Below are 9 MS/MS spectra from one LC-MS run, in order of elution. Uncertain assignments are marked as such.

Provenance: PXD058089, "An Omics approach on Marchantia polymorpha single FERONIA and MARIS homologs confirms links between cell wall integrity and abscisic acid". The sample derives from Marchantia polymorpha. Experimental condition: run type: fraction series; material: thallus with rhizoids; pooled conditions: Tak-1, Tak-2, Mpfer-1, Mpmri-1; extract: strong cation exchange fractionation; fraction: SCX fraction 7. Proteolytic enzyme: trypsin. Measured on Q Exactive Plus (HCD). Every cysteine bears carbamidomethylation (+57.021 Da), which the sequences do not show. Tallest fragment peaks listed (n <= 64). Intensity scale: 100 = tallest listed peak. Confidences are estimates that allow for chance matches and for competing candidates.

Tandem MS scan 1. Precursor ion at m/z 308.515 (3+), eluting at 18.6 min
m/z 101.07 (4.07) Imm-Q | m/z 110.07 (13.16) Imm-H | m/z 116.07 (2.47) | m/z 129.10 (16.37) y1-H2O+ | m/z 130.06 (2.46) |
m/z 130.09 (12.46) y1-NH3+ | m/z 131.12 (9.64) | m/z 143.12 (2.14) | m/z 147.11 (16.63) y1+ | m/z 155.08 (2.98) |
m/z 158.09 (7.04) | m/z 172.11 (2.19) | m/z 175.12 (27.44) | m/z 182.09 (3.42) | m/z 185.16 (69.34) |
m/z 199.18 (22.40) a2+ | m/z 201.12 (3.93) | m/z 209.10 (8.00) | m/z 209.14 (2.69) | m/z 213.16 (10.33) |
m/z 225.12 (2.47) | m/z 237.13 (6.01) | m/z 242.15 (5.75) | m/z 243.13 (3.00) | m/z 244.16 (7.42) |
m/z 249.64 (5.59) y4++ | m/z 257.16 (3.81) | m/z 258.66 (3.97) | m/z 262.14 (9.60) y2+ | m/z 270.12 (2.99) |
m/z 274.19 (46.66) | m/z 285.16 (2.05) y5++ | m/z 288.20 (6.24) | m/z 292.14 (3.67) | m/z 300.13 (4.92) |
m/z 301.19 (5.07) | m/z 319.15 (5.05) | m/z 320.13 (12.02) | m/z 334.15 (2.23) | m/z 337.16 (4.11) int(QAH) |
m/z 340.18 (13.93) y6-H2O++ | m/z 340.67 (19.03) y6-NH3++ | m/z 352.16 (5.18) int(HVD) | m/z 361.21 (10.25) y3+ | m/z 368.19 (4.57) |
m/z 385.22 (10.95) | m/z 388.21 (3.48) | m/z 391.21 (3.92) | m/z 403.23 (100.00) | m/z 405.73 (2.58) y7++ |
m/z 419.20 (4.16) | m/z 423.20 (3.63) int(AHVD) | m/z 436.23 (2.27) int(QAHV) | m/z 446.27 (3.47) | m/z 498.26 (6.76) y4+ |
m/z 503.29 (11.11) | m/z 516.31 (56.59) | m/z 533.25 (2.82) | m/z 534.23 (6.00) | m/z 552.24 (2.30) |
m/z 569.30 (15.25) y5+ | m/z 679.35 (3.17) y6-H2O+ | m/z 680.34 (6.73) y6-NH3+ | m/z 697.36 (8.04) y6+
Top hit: LIQAHVDK (prob. 99%)
Protein match: glutamate synthase (ferredoxin) (AXG93_3217s1470, A0A176VWF3)

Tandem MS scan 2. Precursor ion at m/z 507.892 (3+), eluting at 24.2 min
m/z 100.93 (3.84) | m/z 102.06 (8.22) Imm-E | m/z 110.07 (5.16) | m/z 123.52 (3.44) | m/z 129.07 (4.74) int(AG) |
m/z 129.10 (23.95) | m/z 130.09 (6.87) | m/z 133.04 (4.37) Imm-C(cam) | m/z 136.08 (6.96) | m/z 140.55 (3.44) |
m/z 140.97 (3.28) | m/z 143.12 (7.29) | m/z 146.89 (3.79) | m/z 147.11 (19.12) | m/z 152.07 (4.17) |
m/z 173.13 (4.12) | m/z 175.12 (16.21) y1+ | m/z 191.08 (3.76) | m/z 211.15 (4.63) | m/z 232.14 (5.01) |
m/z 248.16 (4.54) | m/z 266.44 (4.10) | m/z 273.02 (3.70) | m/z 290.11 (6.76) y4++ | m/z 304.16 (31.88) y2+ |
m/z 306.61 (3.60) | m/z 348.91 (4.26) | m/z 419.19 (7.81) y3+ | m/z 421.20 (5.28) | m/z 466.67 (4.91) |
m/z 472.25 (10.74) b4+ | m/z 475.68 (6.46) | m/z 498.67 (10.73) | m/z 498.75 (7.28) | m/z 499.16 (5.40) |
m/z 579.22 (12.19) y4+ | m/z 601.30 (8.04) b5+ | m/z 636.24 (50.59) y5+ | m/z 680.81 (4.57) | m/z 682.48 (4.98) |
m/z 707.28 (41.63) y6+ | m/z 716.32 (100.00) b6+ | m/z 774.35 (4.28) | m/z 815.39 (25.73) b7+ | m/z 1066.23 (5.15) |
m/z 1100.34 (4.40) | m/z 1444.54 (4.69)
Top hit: RVSEEDVAGCDER (prob. 99%)
Protein match: S1 motif domain-containing protein (AXG93_3384s1210, A0A176WEU9)

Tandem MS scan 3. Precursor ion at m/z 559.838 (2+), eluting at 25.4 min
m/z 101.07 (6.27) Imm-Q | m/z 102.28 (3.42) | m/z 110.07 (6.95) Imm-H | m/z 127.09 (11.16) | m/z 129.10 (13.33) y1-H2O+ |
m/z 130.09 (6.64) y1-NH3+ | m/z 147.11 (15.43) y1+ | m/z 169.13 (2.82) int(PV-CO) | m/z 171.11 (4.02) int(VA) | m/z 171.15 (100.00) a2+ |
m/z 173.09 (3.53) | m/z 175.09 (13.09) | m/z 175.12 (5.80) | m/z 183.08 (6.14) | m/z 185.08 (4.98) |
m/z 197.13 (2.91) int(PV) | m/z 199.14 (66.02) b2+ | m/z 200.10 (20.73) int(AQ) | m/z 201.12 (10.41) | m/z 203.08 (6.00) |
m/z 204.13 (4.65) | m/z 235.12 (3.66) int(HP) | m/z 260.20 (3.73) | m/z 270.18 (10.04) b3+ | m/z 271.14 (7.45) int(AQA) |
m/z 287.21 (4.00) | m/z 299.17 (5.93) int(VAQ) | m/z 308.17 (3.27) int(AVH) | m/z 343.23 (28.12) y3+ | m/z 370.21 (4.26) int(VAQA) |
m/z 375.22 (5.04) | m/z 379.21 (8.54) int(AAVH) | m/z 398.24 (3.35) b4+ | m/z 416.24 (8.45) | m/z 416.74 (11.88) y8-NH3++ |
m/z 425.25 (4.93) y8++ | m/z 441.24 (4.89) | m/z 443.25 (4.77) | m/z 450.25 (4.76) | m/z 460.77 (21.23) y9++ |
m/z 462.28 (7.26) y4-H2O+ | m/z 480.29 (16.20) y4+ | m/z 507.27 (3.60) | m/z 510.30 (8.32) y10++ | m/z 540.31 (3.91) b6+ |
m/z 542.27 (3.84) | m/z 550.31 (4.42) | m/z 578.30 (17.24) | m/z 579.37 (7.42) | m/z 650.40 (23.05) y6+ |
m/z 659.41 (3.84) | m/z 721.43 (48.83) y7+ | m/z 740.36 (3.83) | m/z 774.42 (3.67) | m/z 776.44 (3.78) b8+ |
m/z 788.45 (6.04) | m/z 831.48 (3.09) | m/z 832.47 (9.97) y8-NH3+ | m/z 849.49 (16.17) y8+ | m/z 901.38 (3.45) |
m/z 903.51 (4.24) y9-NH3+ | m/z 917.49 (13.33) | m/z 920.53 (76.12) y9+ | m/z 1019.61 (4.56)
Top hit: VVAQAAVHPVK (prob. 99%)

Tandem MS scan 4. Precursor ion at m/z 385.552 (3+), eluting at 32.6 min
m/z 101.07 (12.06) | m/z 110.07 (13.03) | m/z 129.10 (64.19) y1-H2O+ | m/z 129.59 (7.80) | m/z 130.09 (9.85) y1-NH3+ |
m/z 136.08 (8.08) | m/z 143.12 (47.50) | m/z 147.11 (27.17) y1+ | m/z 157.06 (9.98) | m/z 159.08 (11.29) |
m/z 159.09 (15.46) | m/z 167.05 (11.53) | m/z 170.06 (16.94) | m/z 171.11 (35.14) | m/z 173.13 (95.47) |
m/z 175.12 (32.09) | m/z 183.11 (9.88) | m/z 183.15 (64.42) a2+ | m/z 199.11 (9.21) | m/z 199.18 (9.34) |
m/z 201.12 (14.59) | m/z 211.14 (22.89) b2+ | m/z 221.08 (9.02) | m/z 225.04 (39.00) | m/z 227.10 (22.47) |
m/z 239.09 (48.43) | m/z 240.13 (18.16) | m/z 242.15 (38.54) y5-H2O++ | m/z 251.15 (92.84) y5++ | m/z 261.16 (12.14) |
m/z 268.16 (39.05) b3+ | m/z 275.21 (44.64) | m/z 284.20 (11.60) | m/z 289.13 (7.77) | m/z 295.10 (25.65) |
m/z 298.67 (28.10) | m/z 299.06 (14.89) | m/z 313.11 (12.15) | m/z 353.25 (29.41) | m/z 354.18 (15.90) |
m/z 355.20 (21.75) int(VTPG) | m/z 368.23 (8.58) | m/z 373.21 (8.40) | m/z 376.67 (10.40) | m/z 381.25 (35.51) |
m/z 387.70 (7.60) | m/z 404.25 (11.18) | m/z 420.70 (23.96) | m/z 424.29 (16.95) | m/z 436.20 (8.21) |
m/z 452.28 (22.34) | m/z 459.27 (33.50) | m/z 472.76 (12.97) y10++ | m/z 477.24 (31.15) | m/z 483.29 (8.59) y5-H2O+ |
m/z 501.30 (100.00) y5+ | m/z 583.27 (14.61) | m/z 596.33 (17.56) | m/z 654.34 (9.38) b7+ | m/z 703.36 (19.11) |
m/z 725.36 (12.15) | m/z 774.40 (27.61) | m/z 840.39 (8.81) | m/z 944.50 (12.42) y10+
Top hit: LPGGSIEVTPGK (prob. 80%) or another sequence or form (prob. 20%)

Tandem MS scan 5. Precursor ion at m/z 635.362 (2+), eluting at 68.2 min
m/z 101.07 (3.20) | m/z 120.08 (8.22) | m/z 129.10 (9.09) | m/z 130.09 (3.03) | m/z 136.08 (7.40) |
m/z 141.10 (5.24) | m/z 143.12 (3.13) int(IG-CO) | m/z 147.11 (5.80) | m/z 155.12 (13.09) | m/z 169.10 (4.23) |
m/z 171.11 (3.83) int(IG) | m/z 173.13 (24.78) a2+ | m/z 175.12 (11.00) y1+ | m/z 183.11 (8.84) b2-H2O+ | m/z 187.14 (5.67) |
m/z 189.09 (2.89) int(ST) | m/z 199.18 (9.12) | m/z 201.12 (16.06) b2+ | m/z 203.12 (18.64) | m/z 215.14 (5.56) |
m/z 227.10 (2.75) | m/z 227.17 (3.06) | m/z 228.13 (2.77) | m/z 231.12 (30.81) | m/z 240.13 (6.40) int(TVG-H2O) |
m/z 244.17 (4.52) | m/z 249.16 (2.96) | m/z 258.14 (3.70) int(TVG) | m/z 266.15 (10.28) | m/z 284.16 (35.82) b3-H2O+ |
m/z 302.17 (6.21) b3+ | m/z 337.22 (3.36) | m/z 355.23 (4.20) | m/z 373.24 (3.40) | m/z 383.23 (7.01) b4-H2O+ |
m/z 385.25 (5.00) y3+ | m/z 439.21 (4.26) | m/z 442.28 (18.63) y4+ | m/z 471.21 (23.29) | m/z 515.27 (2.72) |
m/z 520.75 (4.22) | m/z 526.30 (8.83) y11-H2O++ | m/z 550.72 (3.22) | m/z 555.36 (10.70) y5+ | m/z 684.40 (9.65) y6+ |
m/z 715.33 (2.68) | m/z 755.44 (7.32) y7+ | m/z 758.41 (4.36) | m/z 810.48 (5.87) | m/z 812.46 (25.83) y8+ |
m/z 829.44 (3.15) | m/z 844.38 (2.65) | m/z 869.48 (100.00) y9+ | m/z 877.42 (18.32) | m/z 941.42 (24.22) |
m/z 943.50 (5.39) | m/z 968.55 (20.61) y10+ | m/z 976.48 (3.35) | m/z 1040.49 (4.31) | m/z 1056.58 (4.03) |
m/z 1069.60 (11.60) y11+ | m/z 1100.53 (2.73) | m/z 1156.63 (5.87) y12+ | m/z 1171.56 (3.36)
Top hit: LSTVGGAEIGPLR (prob. 99%)
Protein match: protein-serine/threonine phosphatase (AXG93_3817s1250, A0A176W298)

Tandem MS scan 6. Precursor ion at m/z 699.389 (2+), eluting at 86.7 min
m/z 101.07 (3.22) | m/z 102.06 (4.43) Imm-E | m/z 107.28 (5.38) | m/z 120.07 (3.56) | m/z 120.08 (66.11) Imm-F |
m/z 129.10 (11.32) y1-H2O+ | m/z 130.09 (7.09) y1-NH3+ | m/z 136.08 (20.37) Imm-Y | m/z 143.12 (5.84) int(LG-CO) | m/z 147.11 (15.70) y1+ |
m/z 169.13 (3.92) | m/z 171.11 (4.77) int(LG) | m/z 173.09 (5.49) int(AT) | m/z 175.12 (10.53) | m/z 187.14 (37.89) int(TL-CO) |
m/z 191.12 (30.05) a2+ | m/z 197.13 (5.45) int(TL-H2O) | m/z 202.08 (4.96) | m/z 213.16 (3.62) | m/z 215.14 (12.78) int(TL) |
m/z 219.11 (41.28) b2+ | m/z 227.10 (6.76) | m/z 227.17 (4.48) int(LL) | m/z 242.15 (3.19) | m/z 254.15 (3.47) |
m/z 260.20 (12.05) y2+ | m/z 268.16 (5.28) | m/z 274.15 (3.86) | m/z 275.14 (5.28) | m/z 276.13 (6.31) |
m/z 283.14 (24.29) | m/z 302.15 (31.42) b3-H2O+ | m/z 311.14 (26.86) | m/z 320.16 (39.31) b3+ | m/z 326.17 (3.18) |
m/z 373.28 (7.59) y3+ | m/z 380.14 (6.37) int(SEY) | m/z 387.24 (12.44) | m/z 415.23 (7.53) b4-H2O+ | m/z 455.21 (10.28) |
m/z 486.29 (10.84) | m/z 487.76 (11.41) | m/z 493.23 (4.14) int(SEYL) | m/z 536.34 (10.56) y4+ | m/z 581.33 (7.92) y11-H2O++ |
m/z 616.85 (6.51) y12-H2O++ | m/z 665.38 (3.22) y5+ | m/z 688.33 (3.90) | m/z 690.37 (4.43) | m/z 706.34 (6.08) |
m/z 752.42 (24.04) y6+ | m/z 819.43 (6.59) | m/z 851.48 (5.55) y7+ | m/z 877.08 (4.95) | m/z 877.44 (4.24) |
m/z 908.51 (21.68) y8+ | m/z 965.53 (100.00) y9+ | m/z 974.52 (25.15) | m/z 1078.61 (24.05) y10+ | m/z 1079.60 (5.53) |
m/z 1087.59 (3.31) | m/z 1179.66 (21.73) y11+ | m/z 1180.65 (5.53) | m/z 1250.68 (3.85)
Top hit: FATLGGVSEYLLK (prob. 99%)
Protein match: Rhodanese domain-containing protein (AXG93_4689s1200, A0A176WL94)

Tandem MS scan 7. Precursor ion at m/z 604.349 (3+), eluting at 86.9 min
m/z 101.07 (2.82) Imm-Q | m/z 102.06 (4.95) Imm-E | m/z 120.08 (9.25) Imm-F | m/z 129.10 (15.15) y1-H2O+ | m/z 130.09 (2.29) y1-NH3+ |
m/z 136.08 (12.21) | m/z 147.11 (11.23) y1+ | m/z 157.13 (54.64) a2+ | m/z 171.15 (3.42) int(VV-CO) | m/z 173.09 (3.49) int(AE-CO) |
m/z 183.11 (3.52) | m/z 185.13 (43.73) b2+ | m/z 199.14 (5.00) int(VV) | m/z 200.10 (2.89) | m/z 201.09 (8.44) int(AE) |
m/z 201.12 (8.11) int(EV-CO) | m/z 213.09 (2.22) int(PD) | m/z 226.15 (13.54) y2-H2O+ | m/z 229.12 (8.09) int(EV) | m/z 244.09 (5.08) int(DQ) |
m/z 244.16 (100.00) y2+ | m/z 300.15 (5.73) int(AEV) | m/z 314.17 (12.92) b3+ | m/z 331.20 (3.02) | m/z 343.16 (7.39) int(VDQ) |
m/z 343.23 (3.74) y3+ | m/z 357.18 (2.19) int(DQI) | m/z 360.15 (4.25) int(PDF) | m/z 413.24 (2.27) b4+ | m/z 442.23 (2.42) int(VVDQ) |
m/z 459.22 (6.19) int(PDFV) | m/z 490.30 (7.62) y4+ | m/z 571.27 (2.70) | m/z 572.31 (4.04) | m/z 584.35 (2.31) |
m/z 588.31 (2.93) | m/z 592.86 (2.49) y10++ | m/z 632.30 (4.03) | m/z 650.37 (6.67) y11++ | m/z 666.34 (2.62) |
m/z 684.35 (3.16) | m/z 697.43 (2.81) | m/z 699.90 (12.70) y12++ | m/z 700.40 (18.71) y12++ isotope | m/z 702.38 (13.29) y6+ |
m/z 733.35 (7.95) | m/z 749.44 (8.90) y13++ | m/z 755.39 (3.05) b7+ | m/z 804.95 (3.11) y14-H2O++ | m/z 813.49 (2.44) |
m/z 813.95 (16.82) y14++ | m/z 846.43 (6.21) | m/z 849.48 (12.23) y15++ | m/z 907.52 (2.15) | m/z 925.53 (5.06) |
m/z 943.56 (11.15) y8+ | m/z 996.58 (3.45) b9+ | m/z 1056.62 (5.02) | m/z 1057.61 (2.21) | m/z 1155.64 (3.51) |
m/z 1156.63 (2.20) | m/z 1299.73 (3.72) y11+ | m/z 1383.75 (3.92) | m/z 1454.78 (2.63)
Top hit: LAEVVDQIKLPDFVPK (prob. 99%)
Protein match: E1 ubiquitin-activating enzyme (AXG93_421s1070, A0A176VKI0)
Apparently also in the isolation window: AQVEEFYVITWDSPK, 3+, precursor 604.63. Ions: 200.10 (b2+), 331.20 (y3+), 632.30 (y5+), 733.35 (y6+), 846.43 (y7+)

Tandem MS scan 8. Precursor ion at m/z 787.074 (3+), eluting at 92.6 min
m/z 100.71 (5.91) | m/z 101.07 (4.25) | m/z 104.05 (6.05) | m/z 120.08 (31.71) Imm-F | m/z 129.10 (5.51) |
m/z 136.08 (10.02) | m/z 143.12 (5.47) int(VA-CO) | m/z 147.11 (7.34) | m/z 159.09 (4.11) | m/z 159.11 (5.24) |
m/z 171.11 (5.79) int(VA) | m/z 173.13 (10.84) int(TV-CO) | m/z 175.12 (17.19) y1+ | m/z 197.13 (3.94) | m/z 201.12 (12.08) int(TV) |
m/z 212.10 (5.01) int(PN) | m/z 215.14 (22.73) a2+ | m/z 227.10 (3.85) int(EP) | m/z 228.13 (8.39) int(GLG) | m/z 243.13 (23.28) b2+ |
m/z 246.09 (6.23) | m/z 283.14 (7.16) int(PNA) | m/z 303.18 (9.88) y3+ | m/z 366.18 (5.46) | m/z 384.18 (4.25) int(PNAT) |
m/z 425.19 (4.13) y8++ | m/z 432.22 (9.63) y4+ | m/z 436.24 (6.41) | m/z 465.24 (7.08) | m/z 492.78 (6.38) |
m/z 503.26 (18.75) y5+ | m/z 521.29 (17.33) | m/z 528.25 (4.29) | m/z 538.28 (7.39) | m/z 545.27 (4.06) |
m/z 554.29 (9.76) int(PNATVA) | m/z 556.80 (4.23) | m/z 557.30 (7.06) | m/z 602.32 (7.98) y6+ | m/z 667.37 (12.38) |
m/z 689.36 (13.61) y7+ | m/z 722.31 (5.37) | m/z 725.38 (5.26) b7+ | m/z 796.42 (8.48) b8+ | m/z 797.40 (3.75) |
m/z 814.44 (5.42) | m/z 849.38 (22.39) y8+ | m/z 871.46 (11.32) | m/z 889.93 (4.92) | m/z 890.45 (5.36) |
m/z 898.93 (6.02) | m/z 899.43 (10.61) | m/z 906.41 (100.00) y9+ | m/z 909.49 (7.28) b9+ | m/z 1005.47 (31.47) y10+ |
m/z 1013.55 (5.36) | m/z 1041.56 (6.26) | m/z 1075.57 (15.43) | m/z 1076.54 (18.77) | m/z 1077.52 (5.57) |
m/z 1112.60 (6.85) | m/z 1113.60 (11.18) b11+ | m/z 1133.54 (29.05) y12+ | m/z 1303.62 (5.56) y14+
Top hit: IEPNATVAIFGLGAVGCSVAEGAR (prob. 99%)
Protein match: Alcohol dehydrogenase 1 (AXG93_960s1330, A0A176VIF3)

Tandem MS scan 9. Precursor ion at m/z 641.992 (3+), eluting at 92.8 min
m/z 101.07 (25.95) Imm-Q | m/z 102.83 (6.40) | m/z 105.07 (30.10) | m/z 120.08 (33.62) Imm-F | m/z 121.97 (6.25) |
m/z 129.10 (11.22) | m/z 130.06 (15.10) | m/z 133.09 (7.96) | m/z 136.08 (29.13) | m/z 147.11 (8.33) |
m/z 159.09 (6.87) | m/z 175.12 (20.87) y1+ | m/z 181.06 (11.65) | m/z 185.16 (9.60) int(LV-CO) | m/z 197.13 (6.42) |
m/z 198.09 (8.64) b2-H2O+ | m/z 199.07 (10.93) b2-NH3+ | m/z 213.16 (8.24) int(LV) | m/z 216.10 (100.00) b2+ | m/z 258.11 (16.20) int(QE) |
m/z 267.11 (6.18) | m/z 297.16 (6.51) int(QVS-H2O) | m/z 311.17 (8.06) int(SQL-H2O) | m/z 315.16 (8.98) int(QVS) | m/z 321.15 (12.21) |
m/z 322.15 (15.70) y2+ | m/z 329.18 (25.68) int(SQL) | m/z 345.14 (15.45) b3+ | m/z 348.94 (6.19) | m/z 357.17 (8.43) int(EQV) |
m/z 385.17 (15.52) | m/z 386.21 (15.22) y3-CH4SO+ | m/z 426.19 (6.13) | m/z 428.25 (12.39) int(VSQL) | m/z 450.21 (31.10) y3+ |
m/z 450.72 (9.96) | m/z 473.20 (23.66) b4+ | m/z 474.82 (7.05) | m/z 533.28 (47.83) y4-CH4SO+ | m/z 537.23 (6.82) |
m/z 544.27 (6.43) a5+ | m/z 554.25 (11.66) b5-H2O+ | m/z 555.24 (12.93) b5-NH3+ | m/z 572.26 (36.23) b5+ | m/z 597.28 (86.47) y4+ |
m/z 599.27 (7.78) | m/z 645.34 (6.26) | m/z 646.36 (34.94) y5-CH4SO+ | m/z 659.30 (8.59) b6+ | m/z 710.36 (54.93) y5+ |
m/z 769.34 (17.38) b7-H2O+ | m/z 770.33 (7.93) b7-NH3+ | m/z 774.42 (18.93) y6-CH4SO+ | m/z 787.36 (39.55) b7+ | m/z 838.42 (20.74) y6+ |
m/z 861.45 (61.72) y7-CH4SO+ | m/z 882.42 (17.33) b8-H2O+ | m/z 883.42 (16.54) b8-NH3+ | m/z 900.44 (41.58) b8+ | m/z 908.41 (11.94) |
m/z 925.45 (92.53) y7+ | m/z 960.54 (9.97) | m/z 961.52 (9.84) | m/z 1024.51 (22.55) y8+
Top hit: SQEQVSQLVSQLFQM(ox)R (prob. 99%)